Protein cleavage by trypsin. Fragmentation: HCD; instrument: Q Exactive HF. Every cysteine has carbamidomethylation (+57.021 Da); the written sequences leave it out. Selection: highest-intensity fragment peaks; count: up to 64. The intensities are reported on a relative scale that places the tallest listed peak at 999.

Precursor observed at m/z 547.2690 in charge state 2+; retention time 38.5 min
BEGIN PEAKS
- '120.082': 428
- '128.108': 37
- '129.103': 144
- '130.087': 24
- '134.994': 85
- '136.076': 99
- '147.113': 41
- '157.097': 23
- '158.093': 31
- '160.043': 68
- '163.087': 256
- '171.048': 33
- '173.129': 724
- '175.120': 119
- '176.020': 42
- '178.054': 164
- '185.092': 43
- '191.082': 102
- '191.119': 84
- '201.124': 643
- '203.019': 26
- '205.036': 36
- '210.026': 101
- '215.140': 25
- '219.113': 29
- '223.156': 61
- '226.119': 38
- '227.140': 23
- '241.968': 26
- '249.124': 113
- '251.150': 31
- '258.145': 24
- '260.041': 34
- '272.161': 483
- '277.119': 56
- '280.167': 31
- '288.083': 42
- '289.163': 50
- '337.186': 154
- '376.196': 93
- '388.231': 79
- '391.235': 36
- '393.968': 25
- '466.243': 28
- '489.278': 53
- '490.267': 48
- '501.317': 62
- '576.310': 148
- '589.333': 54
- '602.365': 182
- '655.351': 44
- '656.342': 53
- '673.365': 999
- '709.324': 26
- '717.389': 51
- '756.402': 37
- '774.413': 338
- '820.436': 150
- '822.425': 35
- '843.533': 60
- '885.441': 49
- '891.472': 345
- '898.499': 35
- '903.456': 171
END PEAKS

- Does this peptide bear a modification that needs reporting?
  Yes, record carbamylation on the N-terminus.

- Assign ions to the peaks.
  120.08 [Imm-F], 774.41 [y7], 163.09 [a1], 602.37 [y5], 903.46 [y8], 175.12 [y1], 191.08 [b1], 388.23 [y3], 501.32 [y4], 717.39 [y6], 289.16 [y2], 885.44 [y8-H2O], 756.40 [y7-H2O], 158.09 [y1-NH3]

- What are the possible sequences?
  (carb)-FEGDTLVNR (fairly high)

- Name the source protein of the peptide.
  Green fluorescent protein (GFP, P42212, Aequorea victoria), residues 114 to 122.

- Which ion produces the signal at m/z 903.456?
  At m/z 903.456: y8, corresponding to the last 8 residues (EGDTLVNR), charge 1+.

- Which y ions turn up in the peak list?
  y1, y2, y3, y4, y5, y6, y7 and y8.